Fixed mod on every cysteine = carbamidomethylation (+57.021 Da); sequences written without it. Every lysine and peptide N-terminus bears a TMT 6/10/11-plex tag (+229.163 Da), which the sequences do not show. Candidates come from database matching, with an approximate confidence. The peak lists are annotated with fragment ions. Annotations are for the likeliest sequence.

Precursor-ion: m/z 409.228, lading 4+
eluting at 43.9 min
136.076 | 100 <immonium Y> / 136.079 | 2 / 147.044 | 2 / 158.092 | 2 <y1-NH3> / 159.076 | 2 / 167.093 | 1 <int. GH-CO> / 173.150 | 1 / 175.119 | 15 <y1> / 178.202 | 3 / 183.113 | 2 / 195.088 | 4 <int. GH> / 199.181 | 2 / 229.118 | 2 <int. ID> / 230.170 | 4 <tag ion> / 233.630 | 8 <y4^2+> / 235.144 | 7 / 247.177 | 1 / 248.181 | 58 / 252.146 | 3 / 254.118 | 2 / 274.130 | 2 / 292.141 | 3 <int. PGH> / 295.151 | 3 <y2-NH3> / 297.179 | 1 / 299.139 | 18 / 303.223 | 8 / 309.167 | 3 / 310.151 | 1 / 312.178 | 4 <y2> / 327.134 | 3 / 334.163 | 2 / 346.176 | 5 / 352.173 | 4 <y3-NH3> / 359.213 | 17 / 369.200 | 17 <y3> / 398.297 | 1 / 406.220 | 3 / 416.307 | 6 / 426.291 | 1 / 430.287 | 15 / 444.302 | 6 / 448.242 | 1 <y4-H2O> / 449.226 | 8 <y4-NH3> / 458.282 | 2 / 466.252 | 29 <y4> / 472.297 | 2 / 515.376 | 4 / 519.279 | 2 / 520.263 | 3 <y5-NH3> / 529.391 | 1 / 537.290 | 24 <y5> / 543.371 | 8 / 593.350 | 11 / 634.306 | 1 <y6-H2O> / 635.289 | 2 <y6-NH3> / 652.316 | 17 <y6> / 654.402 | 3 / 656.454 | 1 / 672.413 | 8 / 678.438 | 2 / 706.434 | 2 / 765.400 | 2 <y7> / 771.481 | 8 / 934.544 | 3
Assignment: YYVTIIDAPGHR - 99%
Monoisotopic mass: 1632.8827 Da
Matched intensity: 52%
Bonds covered: 7 of 11
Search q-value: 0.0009
Protein match: Elongation factor 1-alpha 1 (Eef1a1, P10126)
Protein positions: 85-96
Protein's organism: Mus musculus
Neutral mass: 1632.883 Da
Order taken from the database: Y1-I5

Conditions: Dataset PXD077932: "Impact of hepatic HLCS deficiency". Taxon: Mus musculus. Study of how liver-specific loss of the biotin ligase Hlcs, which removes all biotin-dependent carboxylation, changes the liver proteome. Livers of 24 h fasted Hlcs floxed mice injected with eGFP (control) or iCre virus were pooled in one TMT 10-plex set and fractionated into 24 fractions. Sample details: run type: fraction series; material: liver; genotype: Hlcs floxed; time: 24 h fasted; tmt mix: eGFP-injected control and iCre-injected Hlcs liver knockout; fraction: 7. Proteins were subjected to digestion with trypsin. Peptides were fragmented with HCD and the spectra were recorded on Orbitrap Fusion Lumos.